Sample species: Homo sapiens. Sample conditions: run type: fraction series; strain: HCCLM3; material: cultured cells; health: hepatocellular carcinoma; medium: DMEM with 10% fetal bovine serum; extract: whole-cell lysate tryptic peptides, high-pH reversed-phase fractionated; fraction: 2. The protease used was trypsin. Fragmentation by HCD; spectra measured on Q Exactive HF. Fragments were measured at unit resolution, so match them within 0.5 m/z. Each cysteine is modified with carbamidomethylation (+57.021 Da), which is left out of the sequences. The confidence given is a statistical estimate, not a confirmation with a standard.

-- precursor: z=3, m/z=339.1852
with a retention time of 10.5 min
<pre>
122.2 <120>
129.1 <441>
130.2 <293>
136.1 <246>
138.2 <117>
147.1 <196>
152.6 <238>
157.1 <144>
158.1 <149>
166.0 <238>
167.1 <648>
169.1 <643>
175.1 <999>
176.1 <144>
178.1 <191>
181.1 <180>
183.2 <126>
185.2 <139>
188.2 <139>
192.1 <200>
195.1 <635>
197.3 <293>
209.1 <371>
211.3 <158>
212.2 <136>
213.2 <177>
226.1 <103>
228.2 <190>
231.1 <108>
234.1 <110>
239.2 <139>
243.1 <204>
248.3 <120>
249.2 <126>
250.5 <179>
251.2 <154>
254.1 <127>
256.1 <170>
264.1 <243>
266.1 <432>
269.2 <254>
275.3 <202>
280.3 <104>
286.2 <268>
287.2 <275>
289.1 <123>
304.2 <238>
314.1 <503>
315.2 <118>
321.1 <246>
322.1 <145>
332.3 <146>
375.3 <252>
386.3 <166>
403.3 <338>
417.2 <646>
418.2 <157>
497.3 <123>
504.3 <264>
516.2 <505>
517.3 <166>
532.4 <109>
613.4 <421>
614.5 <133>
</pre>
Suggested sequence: AHGHPVIER
Confidence: 0.99
Lower-ranked matches: none close
PTMs: none; Cleavages seen: 7 of 8; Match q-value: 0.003; Source protein: Something about silencing protein 10 (UTP3, Q9NQZ2); Residues: 292-300; Residues whose order the peaks leave open: A1-H2
Annotation: y1-H2O 157.1 | y1-NH3 158.1 | y1 175.1 | a2 181.1 | b2 209.1 | b3 266.1 | y2-NH3 287.2 | y2 304.2 | b4 403.3 | y3 417.2 | y3 iso1 418.2 | y4 516.2 | y4 iso1 517.3 | y5 613.4 | y5 iso1 614.5